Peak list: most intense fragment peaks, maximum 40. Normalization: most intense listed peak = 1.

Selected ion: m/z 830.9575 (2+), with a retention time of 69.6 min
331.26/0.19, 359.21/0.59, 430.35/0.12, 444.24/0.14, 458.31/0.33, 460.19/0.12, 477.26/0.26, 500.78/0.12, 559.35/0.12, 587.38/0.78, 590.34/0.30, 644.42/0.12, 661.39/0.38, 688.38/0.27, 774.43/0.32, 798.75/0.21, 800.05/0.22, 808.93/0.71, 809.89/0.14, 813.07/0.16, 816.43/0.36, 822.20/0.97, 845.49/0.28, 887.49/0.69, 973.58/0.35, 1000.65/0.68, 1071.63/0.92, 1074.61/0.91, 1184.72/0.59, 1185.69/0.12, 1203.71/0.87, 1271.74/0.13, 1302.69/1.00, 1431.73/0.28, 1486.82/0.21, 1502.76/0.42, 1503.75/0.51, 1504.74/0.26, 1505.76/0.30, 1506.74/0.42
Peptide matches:
* [TMT6plex]-EVETQALALSTNR, near certain, 99%
Theoretical neutral mass: 1659.8995 Da; Error: +0.6 ppm; Explained intensity: 76%; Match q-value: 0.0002; Organism: Homo sapiens; Order not shown by the fragments: T11-N12
Peak labels:
- 477.26: y4
- 590.34: y5
- 661.39: y6
- 774.43: y7
- 845.49: y8
- 973.58: y9
- 1074.61: y10
- 1203.71: y11
- 1302.69: y12
- 359.21: b1
- 458.31: b2
- 587.38: b3
- 688.38: b4
- 816.43: b5
- 887.49: b6
- 1000.65: b7
- 1071.63: b8
- 1184.72: b9
- 1271.74: b10
- 1486.82: b12
- 460.19: y4-NH3
- 644.42: y6-NH3
- 331.26: a1
- 430.35: a2
- 559.35: a3
- 822.20: precursor-H2O(2+)
- 1185.69: b9 isotope

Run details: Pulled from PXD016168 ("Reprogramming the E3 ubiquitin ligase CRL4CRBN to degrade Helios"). organism=Homo sapiens. The sample was digested using trypsin. Acquisition: CID on Orbitrap Fusion Lumos. The fragment scans are low resolution (about ±0.5 m/z).